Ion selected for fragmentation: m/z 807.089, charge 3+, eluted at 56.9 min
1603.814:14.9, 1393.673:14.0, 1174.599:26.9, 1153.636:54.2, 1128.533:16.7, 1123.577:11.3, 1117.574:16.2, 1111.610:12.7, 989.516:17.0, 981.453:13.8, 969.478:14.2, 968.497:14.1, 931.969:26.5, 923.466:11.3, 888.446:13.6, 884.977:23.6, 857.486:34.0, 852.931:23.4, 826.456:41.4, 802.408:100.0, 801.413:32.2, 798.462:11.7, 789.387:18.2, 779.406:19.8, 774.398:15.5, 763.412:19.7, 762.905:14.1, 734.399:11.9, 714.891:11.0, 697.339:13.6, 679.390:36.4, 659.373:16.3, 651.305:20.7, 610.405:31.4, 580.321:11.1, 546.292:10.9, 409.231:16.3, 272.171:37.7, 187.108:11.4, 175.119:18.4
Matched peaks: 175.119 = y1 +R | 884.977 = y16^2 | 801.413 = p-17^3
Ranking:
1. HRLEDGRGPLVFAGPIFMNHR [uncertain]

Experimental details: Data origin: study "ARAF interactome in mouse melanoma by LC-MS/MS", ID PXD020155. Species of origin: Mus musculus. Conditions of this sample: strain: NRAS-mutated mouse melanoma cells; material: cultured melanoma cells; medium: HAM F-12 with 10% fetal bovine serum; extract: anti-ARAF immunoprecipitation, on-bead tryptic digest. The peptides result from digestion with trypsin. The spectra come from Q Exactive HF-X, and fragmentation was by HCD.